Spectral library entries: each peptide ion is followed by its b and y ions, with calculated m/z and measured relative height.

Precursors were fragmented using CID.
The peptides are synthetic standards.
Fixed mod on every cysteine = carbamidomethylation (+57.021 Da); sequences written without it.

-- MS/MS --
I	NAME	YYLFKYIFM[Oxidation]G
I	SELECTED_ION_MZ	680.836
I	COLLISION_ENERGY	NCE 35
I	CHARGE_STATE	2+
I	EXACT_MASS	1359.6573
- (1034.538,100) = y(8)
- (921.454,77) = y(7)
- (991.529,70) = b(7)
- (327.134,49) = b(2)
- (587.286,47) = b(4)
- (643.320,39) = b(9)^2+
- (370.143,34) = y(3)
- (1138.597,32) = b(8)
- (774.385,31) = y(6)
- (440.218,26) = b(3)
- (646.291,25) = y(5)
- (878.445,15) = b(6)
- (517.773,11) = y(8)^2+
- (569.802,11) = b(8)^2+
- (599.304,10) = y(9)^2+
- (223.075,8) = y(2)
- (483.227,7) = y(4)
- (715.381,7) = b(5)
- (1197.601,4) = y(9)
- (387.696,2) = y(6)^2+
- (461.231,1) = y(7)^2+

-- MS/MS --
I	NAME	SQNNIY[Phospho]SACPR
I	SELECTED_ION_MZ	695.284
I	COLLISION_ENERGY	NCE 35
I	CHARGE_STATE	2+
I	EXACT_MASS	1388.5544
- (833.301,100) = y(6)
- (557.268,27) = b(5)
- (590.271,26) = y(5)
- (946.385,21) = y(7)
- (432.202,20) = y(3)
- (587.739,19) = y(9)^2+
- (1174.471,17) = y(9)
- (272.172,16) = y(2)
- (1060.428,13) = y(8)
- (1118.397,11) = b(9)
- (800.297,9) = b(6)
- (444.184,8) = b(4)
- (503.239,7) = y(4)
- (958.367,7) = b(8)
- (216.098,4) = b(2)
- (651.768,4) = y(10)^2+
- (887.329,3) = b(7)
- (330.141,2) = b(3)
- (530.718,1) = y(8)^2+
- (1215.450,1) = b(10)

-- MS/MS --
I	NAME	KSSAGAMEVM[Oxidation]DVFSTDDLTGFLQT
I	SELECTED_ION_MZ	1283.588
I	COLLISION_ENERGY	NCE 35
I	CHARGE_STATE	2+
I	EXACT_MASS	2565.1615
- (1222.544,100) = b(12)
- (1224.059,80) = b(23)^2+
- (1369.613,71) = b(13)
- (1197.563,45) = y(11)
- (1344.632,42) = y(12)
- (1160.030,32) = b(22)^2+
- (861.413,28) = b(9)
- (1110.531,26) = y(10)
- (1123.476,25) = b(11)
- (1900.830,25) = b(18)
- (1557.692,22) = b(15)
- (1008.449,20) = b(10)
- (762.345,19) = b(8)
- (1787.746,19) = b(17)
- (666.346,16) = y(6)
- (1103.488,16) = b(21)^2+
- (1672.719,16) = b(16)
- (950.919,14) = b(18)^2+
- (1558.727,13) = y(14)
- (1001.443,12) = b(19)^2+
- (1443.700,12) = y(13)
- (1456.645,12) = b(14)
- (779.430,10) = y(7)
- (1009.484,10) = y(9)
- (894.457,9) = y(8)
- (633.302,7) = b(7)
- (565.298,6) = y(5)
- (1029.953,6) = b(20)^2+
- (1705.763,6) = y(15)
- (1804.831,6) = y(16)
- (1933.874,6) = y(17)
- (502.262,4) = b(6)
- (611.776,3) = b(12)^2+
- (685.310,3) = b(13)^2+
- (836.863,3) = b(16)^2+

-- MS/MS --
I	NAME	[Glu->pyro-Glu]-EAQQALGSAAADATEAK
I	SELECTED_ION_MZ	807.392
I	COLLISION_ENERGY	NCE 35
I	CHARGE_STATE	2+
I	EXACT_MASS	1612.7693
- (510.231,100) = b(5)
- (991.469,99) = y(11)
- (776.378,72) = y(8)
- (623.315,58) = b(6)
- (634.304,47) = y(6)
- (705.341,45) = y(7)
- (909.442,38) = b(10)
- (680.336,35) = b(7)
- (847.416,31) = y(9)
- (980.480,29) = b(11)
- (1104.553,24) = y(12)
- (934.448,23) = y(10)
- (767.368,20) = b(8)
- (439.194,19) = b(4)
- (448.240,17) = y(4)
- (1175.590,15) = y(13)
- (1267.591,15) = b(14)
- (519.277,14) = y(5)
- (1166.544,13) = b(13)
- (347.193,11) = y(3)
- (838.405,10) = b(9)
- (1467.671,9) = b(16)
- (588.299,8) = y(13)^2+
- (311.135,7) = b(3)
- (652.328,7) = y(14)^2+
- (716.357,6) = y(15)^2+
- (1095.506,5) = b(12)
- (751.876,4) = y(16)^2+
- (424.211,3) = y(9)^2+
- (1396.634,2) = b(15)
- (496.238,1) = y(11)^2+
- (552.780,1) = y(12)^2+

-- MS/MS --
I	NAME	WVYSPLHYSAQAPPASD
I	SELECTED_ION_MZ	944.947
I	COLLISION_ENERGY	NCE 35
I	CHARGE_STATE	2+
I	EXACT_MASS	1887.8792
- (486.219,100) = y(5)
- (1403.674,82) = b(12)
- (878.428,23) = b(16)^2+
- (834.912,20) = b(15)^2+
- (1332.637,20) = b(11)
- (557.257,16) = y(6)
- (1353.643,9) = y(13)
- (389.167,7) = y(4)
- (799.394,5) = b(14)^2+
- (685.315,4) = y(7)
- (1204.579,4) = b(10)
- (536.250,3) = b(4)
- (756.352,3) = y(8)
- (1006.448,3) = y(10)
- (1133.542,3) = b(9)
- (1143.506,3) = y(11)
- (702.341,2) = b(12)^2+
- (883.446,2) = b(7)
- (1046.509,2) = b(8)
- (1500.727,2) = b(13)
- (666.822,1) = b(11)^2+
- (677.325,1) = y(13)^2+
- (843.384,1) = y(9)

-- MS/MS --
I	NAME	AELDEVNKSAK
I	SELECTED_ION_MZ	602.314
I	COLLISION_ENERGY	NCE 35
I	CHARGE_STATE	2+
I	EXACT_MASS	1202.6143
- (502.275,100) = y(9)^2+
- (547.320,49) = y(5)
- (890.458,48) = y(8)
- (1003.542,34) = y(9)
- (646.388,31) = y(6)
- (775.431,30) = y(7)
- (305.182,29) = y(3)
- (899.447,26) = b(8)
- (201.087,20) = b(2)
- (1057.516,20) = b(10)
- (558.241,16) = b(5)
- (657.309,15) = b(6)
- (429.198,14) = b(4)
- (566.796,14) = y(10)^2+
- (493.743,12) = b(9)^2+
- (986.479,7) = b(9)
- (314.171,6) = b(3)
- (529.262,6) = b(10)^2+
- (218.150,3) = y(2)
- (388.219,3) = y(7)^2+
- (445.733,3) = y(8)^2+
- (433.277,2) = y(4)
- (450.227,1) = b(8)^2+
- (771.352,1) = b(7)

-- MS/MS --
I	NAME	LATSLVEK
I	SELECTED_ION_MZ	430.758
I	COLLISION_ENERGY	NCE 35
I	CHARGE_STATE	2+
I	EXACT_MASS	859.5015
- (676.388,100) = y(6)
- (185.128,28) = b(2)
- (747.425,10) = y(7)
- (575.340,9) = y(5)
- (286.176,4) = b(3)
- (338.697,3) = y(6)^2+
- (375.224,3) = y(3)
- (276.155,2) = y(2)
- (488.308,2) = y(4)
- (714.403,2) = b(7)
- (147.113,1) = y(1)
- (486.292,1) = b(5)

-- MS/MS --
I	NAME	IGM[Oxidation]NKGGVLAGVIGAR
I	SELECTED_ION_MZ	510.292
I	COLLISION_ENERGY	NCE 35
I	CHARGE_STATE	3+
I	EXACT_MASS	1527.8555
- (613.850,100) = b(13)^2+
- (572.352,78) = y(6)
- (485.296,77) = y(11)^2+
- (674.329,71) = b(7)
- (479.263,63) = b(10)^2+
- (557.308,59) = b(12)^2+
- (303.178,50) = y(3)
- (443.744,48) = b(9)^2+
- (416.262,41) = y(4)
- (643.389,38) = y(7)
- (642.361,35) = b(14)^2+
- (246.156,16) = y(2)
- (773.397,15) = b(8)
- (378.740,13) = y(8)^2+
- (387.202,12) = b(8)^2+
- (708.393,12) = y(15)^2+
- (560.286,10) = b(5)
- (456.785,9) = y(10)^2+
- (617.308,9) = b(6)
- (679.882,9) = y(14)^2+
- (515.330,8) = y(5)
- (677.879,8) = b(15)^2+
- (318.148,7) = b(3)
- (432.191,7) = b(4)
- (756.473,7) = y(8)
- (322.198,6) = y(7)^2+
- (428.274,6) = y(9)^2+
- (606.365,6) = y(13)^2+
- (175.119,5) = y(1)
- (258.169,4) = y(5)^2+
- (886.482,4) = b(9)
- (286.679,3) = y(6)^2+
- (549.343,3) = y(12)^2+
- (171.113,2) = b(2)
- (208.634,2) = y(4)^2+
- (855.541,2) = y(9)
- (1014.540,1) = b(11)

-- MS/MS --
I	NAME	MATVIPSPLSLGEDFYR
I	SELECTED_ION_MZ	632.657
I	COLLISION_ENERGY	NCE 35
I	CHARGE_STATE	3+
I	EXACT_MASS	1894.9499
- (786.342,100) = y(6)
- (847.443,83) = y(15)^2+
- (516.285,70) = b(5)
- (690.843,65) = y(12)^2+
- (747.385,39) = y(13)^2+
- (450.217,22) = y(7)^2+
- (600.278,22) = y(4)
- (729.320,22) = y(5)
- (403.201,17) = b(4)
- (485.251,13) = y(3)
- (493.733,13) = y(8)^2+
- (598.801,13) = y(10)^2+
- (797.423,13) = b(8)
- (882.962,13) = y(16)^2+
- (899.426,13) = y(7)
- (986.458,13) = y(8)
- (304.133,9) = b(3)
- (338.182,9) = y(2)
- (613.338,9) = b(6)
- (796.920,9) = y(14)^2+
- (203.085,4) = b(2)

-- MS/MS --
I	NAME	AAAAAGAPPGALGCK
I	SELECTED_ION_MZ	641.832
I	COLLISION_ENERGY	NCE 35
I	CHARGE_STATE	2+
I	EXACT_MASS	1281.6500
- (799.413,100) = y(8)
- (484.251,55) = b(7)
- (927.472,27) = y(10)
- (413.214,10) = b(6)
- (870.450,9) = y(9)
- (356.193,8) = b(5)
- (998.509,8) = y(11)
- (285.156,5) = b(4)
- (364.165,4) = y(3)
- (477.249,3) = y(4)
- (535.277,3) = y(12)^2+
- (919.500,3) = b(12)
- (570.795,2) = y(13)^2+
- (702.360,2) = y(7)
- (806.416,2) = b(11)
- (581.304,1) = b(8)

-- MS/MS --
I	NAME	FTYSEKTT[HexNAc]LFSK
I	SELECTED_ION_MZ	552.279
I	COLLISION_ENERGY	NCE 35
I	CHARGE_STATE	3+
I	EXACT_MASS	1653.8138
- (703.856,100) = y(10)^2+
- (622.324,23) = y(9)^2+
- (249.123,18) = b(2)
- (899.472,17) = y(6)
- (754.380,14) = y(11)^2+
- (450.240,7) = y(6)^2+
- (578.808,5) = y(8)^2+
- (514.287,4) = y(7)^2+
- (381.213,2) = y(3)
- (499.219,2) = b(4)
- (429.206,1) = b(7)^2+
- (494.297,1) = y(4)

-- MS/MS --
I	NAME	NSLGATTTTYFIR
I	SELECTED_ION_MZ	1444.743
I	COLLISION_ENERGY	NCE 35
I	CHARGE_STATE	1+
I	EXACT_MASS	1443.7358
- (1243.668,100) = y(11)
- (1330.700,98) = y(12)
- (800.430,79) = y(6)
- (598.335,62) = y(4)
- (699.382,60) = y(5)
- (1130.584,60) = y(10)
- (901.478,41) = y(7)
- (1073.563,35) = y(9)
- (1002.525,24) = y(8)
- (1157.547,24) = b(11)
- (1270.631,24) = b(12)
- (1010.479,21) = b(10)
- (746.368,14) = b(8)
- (645.320,11) = b(7)
- (435.271,7) = y(3)
- (544.273,5) = b(6)
- (443.225,4) = b(5)

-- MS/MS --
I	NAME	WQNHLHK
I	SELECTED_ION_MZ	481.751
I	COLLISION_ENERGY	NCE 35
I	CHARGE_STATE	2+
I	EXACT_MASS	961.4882
- (648.358,100) = y(5)
- (816.390,73) = b(6)
- (679.331,45) = b(5)
- (315.145,36) = b(2)
- (397.256,27) = y(3)
- (408.699,27) = b(6)^2+
- (147.113,18) = y(1)
- (284.172,18) = y(2)
- (534.315,18) = y(4)
- (566.247,18) = b(4)
- (776.416,18) = y(6)
- (388.712,9) = y(6)^2+

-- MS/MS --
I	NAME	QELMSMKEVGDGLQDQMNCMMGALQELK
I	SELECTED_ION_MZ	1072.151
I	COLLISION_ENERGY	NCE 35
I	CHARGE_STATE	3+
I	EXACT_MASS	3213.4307
- (758.441,100) = y(7)
- (1294.595,70) = y(11)
- (889.481,68) = y(8)
- (1248.560,45) = b(11)
- (1020.522,41) = y(9)
- (1180.552,41) = y(10)
- (630.382,38) = y(5)
- (983.946,33) = y(17)^2+
- (1357.110,33) = y(24)^2+
- (960.929,27) = b(17)^2+
- (1425.636,25) = y(12)
- (701.419,24) = y(6)
- (1479.172,24) = y(26)^2+
- (1422.630,23) = y(25)^2+
- (517.298,22) = y(4)
- (898.894,19) = y(15)^2+
- (1041.460,18) = y(18)^2+
- (1119.505,18) = y(20)^2+
- (895.408,16) = b(16)^2+
- (1017.950,16) = b(18)^2+
- (1163.486,15) = b(20)^2+
- (1534.670,14) = b(27)^2+
- (1668.721,14) = y(14)
- (1313.594,13) = y(23)^2+
- (1349.577,12) = b(24)^2+
- (1418.665,12) = b(13)
- (371.193,11) = b(3)
- (777.351,11) = y(13)^2+
- (1553.694,11) = y(13)
- (955.436,10) = y(16)^2+
- (1133.533,10) = b(10)
- (831.379,9) = b(15)^2+
- (977.443,9) = b(8)
- (1248.073,9) = y(22)^2+
- (1305.581,9) = b(12)
- (389.239,8) = y(3)
- (834.864,8) = y(14)^2+
- (720.305,7) = b(6)
- (848.400,7) = b(7)
- (1076.511,7) = b(9)
- (1293.035,7) = b(23)^2+
- (590.780,6) = y(10)^2+
- (773.866,6) = b(14)^2+
- (1229.006,6) = b(21)^2+
- (1546.724,6) = b(14)
- (1661.751,6) = b(15)
- (502.233,5) = b(4)
- (589.265,5) = b(5)
- (713.321,5) = y(12)^2+
- (1413.607,5) = b(25)^2+
- (1097.965,4) = b(19)^2+
- (1257.517,4) = b(22)^2+
- (1478.128,4) = b(26)^2+
- (510.764,3) = y(9)^2+
- (624.784,3) = b(11)^2+
- (647.801,3) = y(11)^2+
- (709.836,3) = b(13)^2+
- (1796.780,3) = y(15)
- (567.270,2) = b(10)^2+
- (653.294,2) = b(12)^2+
- (1543.693,2) = y(27)^2+
- (1966.885,2) = y(17)
- (489.225,1) = b(8)^2+
- (1920.850,1) = b(17)